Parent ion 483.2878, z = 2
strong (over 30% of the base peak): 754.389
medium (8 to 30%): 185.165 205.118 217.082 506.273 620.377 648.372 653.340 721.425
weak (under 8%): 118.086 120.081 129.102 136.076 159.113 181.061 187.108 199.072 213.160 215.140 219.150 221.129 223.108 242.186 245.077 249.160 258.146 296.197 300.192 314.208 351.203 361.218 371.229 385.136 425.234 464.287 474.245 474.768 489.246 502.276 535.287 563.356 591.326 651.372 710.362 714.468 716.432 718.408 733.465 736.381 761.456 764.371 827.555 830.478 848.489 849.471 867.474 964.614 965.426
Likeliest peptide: KATAYILSV
Estimated confidence: good, 90%
Mods: none
Formula: C45H76N10O13
Monoisotopic mass: 964.5593 Da
Error: +1.8 ppm
Source protein: Myc proto-oncogene protein (MYC, P01106)
Residues whose order the peaks leave open: K1-Y5
Fragment annotation: [(118.086, "y1"), (136.076, "immonium Y"), (187.108, "y2-H2O"), (205.118, "y2"), (300.192, "y3-H2O"), (535.287, "b5"), (648.372, "b6"), (733.465, "a7"), (761.456, "b7"), (830.478, "b8-H2O"), (848.489, "b8")]
Likely interfering peptide: DETGVLKGF [z=2] - y2 223.108, b2 245.077, y3 351.203, y4 464.287, y5 563.356, y6 620.377, y7 721.425

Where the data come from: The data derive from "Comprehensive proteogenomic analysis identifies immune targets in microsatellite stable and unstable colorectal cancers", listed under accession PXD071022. The origin of the sample is Homo sapiens. Experimental condition: material: primary tumor tissue (colon); clinical group: colorectal signet ring cell carcinoma; extract: HLA class I peptides (W6/32 immunoprecipitation). Note that the peptides were measured with no protease digestion. The instrument was Orbitrap Ascend.